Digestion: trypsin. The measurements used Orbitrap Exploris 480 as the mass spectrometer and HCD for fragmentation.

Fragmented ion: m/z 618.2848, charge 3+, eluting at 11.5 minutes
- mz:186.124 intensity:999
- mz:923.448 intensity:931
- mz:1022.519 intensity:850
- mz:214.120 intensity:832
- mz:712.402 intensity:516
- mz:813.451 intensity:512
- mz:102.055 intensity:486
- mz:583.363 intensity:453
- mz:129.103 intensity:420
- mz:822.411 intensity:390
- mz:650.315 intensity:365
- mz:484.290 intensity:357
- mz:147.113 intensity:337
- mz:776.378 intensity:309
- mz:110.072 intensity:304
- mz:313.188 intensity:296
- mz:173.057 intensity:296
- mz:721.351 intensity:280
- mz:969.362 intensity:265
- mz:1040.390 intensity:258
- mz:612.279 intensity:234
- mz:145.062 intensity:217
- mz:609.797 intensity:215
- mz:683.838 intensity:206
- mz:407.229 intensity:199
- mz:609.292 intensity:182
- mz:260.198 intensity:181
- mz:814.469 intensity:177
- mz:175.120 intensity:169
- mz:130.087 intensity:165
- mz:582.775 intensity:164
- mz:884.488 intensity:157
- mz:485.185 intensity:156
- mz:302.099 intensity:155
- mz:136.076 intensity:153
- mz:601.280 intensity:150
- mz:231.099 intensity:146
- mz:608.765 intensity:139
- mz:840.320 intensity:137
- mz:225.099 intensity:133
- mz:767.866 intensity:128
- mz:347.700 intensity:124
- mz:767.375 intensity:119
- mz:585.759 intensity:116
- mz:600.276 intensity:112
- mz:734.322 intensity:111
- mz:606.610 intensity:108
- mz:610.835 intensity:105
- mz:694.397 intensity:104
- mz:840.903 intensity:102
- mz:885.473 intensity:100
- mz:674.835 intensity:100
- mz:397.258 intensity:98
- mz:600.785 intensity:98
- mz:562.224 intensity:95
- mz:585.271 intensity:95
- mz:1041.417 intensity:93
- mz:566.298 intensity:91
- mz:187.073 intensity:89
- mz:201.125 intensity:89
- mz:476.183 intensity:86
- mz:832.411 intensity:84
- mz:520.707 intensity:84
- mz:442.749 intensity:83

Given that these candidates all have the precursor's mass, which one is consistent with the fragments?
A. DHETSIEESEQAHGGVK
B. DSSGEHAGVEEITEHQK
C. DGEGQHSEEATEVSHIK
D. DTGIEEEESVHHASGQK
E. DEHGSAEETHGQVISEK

C - DGEGQHSEEATEVSHIK.

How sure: very strong
Labelled peaks: Imm-E (102.055), Imm-H (110.072), y1-H2O (129.103), y1-NH3 (130.087), a2 (145.062), y1 (147.113), b2 (173.057), int(GE) (187.073), int(HS) (225.099), int(TE) (231.099), y2 (260.198), b3 (302.099), y6-H2O++ (347.700), y3 (397.258), y7++ (407.229), y8++ (442.749), b9-H2O++ (476.183), y4 (484.290), b9++ (485.185), b10++ (520.707), b11-H2O++ (562.224), y5 (583.363), precursor-H2O+++ (612.279), y12-H2O++ (674.835), y12++ (683.838), y6-H2O (694.397), y6 (712.402), y14-H2O++ (767.375), y14-NH3++ (767.866), y14++ (776.378), y7 (813.451), b8 (840.320), y15++ (840.903), y8 (884.488), b9 (969.362), b10 (1040.390)